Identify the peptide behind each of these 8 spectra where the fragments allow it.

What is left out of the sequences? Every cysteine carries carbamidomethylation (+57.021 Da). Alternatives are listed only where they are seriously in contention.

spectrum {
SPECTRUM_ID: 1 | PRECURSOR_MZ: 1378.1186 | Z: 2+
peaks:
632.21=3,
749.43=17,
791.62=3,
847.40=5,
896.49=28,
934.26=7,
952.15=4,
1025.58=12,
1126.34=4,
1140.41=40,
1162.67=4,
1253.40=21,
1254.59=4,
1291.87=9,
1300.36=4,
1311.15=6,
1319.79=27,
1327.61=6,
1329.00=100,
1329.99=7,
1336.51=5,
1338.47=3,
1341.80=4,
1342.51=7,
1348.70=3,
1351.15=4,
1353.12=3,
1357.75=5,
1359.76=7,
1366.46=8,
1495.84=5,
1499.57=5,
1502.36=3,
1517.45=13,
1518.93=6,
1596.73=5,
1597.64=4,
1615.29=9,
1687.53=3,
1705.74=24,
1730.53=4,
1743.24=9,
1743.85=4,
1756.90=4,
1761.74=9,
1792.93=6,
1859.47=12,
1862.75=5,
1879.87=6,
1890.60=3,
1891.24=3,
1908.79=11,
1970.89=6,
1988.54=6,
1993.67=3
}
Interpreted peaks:
y7: 749.43
y8: 896.49
b9-H3PO4: 952.15
y9: 1025.58
y10: 1140.41
y11: 1253.40
y11+i: 1254.59
p-H3PO4^2: 1329.00
y12-H2O: 1348.70
y12: 1366.46
b13: 1502.36
b14-H3PO4: 1517.45
b14: 1615.29
y15: 1705.74
b15: 1730.53
b16-H3PO4: 1761.74
y16: 1792.93
b16: 1859.47
y17-NH3: 1862.75
y17: 1879.87
b17-H3PO4: 1908.79
b17-H2O: 1988.54
What it could be:
1) ES[Phospho]ETFSDSSPIEIIDEFPTFVSAK: 35%
2) ESETFS[Phospho]DSSPIEIIDEFPTFVSAK: 25%
3) ESET[Phospho]FSDSSPIEIIDEFPTFVSAK: 20%
The site of the modification is ambiguous.

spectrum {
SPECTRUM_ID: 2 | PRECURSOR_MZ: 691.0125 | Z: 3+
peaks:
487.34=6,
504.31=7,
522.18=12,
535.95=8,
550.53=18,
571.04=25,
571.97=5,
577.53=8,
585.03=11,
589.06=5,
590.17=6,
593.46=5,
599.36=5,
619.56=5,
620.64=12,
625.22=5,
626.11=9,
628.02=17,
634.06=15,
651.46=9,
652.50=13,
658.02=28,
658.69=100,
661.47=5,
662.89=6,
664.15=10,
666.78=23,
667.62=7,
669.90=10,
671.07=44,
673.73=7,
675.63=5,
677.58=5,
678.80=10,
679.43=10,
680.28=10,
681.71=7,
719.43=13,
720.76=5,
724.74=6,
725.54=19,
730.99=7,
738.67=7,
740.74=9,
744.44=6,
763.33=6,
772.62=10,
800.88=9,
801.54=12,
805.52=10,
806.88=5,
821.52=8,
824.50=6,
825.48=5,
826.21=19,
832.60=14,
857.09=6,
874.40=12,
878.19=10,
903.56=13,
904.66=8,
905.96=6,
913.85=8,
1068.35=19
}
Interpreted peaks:
y10^2: 550.53
b10^2 or y11-H3PO4^2: 585.03
b11^2: 620.64
b12-H3PO4^2: 628.02
y11^2: 634.06
p-H3PO4^3: 658.69
y6: 719.43
b7 or b14^2: 805.52
b15-H3PO4^2: 806.88
y7: 832.60
b8-H3PO4: 874.40
y8: 903.56
y8+i: 904.66
What it could be:
1) SRALS[Phospho]PLS[Phospho]PVAIEQTTLK: 90%
2) S[Phospho]RALSPLS[Phospho]PVAIEQTTLK: 5%
The site of the modification is ambiguous.

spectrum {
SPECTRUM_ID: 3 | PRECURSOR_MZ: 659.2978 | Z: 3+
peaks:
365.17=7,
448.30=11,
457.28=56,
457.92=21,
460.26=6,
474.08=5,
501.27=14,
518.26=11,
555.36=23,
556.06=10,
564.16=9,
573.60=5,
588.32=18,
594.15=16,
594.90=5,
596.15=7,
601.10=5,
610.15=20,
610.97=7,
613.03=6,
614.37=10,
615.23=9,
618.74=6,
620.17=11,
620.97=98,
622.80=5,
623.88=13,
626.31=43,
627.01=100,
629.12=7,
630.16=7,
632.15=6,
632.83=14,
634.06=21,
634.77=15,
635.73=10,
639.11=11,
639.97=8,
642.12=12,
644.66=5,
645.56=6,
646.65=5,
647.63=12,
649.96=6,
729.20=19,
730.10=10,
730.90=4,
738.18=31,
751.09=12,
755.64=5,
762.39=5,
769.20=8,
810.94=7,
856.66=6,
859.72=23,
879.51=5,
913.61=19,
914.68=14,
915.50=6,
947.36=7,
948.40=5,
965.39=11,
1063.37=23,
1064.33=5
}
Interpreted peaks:
y8^2: 457.28
y10^2: 555.36
y5-H2O: 614.37
b12-H3PO4^2: 623.88
p-H3PO4^3: 627.01
y11^2: 639.11
b7-H3PO4: 769.20
y14^2: 810.94
y8: 913.61
y8+i: 914.68
b9-H3PO4: 965.39
b9: 1063.37
b9+i: 1064.33
What it could be:
1) TS[Phospho]SKESS[Phospho]PVPSPTLDRK: 30%
2) TSS[Phospho]KESS[Phospho]PVPSPTLDRK: 25%
3) T[Phospho]SSKESS[Phospho]PVPSPTLDRK: 10%
4) TS[Phospho]S[Phospho]KESSPVPSPTLDRK: 10%
The site of the modification is ambiguous.

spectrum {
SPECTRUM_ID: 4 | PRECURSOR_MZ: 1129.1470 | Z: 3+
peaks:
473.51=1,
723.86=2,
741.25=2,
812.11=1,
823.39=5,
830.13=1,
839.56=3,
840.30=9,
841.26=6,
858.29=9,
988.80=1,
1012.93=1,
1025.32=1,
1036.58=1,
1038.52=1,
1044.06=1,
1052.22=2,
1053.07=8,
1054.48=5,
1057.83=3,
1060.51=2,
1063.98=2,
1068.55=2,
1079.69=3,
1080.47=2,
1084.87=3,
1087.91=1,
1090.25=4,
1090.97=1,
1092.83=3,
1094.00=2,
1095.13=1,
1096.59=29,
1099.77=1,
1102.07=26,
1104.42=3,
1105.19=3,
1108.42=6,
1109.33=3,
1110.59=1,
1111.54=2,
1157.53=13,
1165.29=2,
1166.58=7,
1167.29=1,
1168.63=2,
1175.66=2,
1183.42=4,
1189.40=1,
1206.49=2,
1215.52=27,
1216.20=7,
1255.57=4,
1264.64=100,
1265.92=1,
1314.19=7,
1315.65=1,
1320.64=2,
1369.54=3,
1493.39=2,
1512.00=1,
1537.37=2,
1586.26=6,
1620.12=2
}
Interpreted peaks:
y8: 839.56
b8-H2O: 840.30
b8: 858.29
y19-H3PO4^2: 1053.07
b10: 1054.48
y28^3: 1057.83
y10-H2O: 1079.69
y19-H2O^2: 1092.83
p-H3PO4^3: 1096.59
y19^2: 1102.07
y20-H2O^2: 1157.53
b11: 1183.42
y22-H3PO4^2: 1215.52
y21^2: 1216.20
y22-H2O^2: 1255.57
y22^2: 1264.64
y23^2: 1314.19
y24-H2O^2: 1369.54
y28^2: 1586.26
b29^2: 1620.12
What it could be:
1) TIGENDEVPVEPES[Phospho]DS[Phospho]GDEEEEGPIVLGRK: 90%

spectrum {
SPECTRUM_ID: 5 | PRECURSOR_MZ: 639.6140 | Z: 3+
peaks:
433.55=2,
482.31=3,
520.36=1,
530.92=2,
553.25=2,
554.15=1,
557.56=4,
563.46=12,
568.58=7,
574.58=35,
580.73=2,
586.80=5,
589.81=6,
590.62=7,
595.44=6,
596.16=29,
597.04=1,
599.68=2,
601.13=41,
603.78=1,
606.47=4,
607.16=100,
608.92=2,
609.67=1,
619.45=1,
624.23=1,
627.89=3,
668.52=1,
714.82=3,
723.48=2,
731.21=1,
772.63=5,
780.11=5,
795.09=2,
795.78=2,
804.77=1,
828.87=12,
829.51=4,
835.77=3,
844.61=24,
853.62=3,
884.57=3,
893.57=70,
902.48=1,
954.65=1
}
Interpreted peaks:
b15-H3PO4^3: 563.46
b15^3: 596.16
p-H3PO4^3: 607.16
b12^2: 714.82
b13-H3PO4^2: 723.48
b14-H3PO4^2: 780.11
b14^2: 828.87
b15-H3PO4^2: 844.61
b15^2: 893.57
What it could be:
1) AS[Phospho]SRAS[Phospho]SRPRPDDLEI: 25%
2) ASS[Phospho]RAS[Phospho]SRPRPDDLEI: 25%
3) ASS[Phospho]RASS[Phospho]RPRPDDLEI: 15%
4) AS[Phospho]SRASS[Phospho]RPRPDDLEI: 15%
The site of the modification is ambiguous.

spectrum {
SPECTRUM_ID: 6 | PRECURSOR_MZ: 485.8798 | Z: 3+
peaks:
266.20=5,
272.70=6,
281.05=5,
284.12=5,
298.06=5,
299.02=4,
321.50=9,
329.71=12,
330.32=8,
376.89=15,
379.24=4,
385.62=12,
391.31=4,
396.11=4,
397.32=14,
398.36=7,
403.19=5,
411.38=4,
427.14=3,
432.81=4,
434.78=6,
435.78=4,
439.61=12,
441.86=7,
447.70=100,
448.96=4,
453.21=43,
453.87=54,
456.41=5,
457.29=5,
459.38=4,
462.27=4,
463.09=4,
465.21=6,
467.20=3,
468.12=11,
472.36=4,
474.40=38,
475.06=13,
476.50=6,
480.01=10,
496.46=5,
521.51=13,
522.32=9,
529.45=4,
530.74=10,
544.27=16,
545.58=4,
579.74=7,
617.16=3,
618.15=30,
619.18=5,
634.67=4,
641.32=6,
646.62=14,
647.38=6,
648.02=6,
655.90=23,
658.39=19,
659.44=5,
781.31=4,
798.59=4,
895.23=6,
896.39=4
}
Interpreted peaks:
y2: 284.12
b2: 298.06
y5^2: 329.71
y3: 397.32
y6^2: 411.38
y7^2: 439.61
b7-H2O^2: 447.70
p-H3PO4^3: 453.21
b3: 465.21
p-H2O^3: 480.01
y8^2: 496.46
y4: 544.27
b10-H2O^2 or b10-NH3^2: 646.62
y5: 658.39
y5+i: 659.44
What it could be:
1) CHS[Phospho]LGYNFIHK: 99%

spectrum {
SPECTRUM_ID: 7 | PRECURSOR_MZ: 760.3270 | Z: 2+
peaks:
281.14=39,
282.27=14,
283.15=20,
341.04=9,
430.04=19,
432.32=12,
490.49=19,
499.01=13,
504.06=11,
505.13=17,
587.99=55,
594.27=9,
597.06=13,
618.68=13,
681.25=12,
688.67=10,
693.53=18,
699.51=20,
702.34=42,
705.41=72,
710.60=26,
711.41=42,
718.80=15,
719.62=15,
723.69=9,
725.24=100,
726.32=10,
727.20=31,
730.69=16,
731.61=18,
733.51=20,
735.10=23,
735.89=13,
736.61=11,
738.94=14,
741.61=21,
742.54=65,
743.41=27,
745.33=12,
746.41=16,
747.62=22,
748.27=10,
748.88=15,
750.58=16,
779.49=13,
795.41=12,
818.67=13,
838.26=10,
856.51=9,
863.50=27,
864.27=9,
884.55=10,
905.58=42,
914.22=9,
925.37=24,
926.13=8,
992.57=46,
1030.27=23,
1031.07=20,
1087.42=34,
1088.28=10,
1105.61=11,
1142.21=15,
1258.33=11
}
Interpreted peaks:
y4: 490.49
y11-H3PO4^2: 587.99
b6: 702.34
y6: 705.41
p-H3PO4^2: 711.41
y8: 905.58
y9: 992.57
y10: 1105.61
What it could be:
1) CSS[Phospho]LSSLSQEVSR: 80%
2) CS[Phospho]SLSSLSQEVSR: 15%
The site of the modification is ambiguous.

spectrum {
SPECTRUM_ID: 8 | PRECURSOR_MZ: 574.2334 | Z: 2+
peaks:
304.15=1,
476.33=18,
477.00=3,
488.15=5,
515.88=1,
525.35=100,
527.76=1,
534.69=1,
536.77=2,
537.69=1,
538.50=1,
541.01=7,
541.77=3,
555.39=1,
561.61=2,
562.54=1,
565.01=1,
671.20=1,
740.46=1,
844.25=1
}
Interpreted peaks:
y3: 477.00
p-H3PO4^2: 525.35
b4-NH3: 541.01
What it could be:
1) RFS[Phospho]SLS[Phospho]YK: 40%
2) RFSS[Phospho]LS[Phospho]YK: 30%
3) RFSS[Phospho]LSY[Phospho]K: 5%
4) RFS[Phospho]SLSY[Phospho]K: 5%
The site of the modification is ambiguous.

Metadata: Biological source: Mus musculus. The digest was prepared with trypsin. These spectra were measured on LTQ Orbitrap. Fragment tolerance: 0.5 m/z.